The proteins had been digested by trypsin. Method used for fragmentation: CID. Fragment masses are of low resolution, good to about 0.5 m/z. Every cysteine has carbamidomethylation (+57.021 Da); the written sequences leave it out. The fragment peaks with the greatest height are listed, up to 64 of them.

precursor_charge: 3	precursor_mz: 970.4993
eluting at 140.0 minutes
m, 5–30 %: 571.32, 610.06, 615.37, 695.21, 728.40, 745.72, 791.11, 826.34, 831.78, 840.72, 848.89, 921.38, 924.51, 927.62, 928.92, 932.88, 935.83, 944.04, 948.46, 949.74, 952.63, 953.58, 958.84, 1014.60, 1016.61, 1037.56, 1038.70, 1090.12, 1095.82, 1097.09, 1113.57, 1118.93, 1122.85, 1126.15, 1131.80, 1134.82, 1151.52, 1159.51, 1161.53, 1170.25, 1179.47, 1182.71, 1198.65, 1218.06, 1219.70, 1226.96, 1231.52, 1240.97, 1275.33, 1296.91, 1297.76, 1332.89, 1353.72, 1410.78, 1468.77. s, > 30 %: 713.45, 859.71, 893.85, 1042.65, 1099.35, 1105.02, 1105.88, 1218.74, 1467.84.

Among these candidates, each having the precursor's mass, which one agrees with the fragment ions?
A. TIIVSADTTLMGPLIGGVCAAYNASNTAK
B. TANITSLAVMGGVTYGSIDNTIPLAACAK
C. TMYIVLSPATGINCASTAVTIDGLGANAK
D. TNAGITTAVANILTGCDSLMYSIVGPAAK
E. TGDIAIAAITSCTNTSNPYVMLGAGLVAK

Which one? E, TGDIAIAAITSCTNTSNPYVMLGAGLVAK.

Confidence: firm
Ions assigned: 571.32 b6 | 610.06 y12 2+ | 615.37 y7 | 713.45 b8 | 728.40 y8 | 826.34 b9 | 859.71 y9 | 927.62 b10 | 948.46 y18 2+ | 1014.60 b11 | 1042.65 y20 2+ | 1099.35 y21 2+ | 1134.82 y22 2+ | 1170.25 y23 2+ | 1218.74 y12 | 1219.70 y12 isotope | 1226.96 y24 2+ | 1240.97 b25 2+ | 1332.89 y13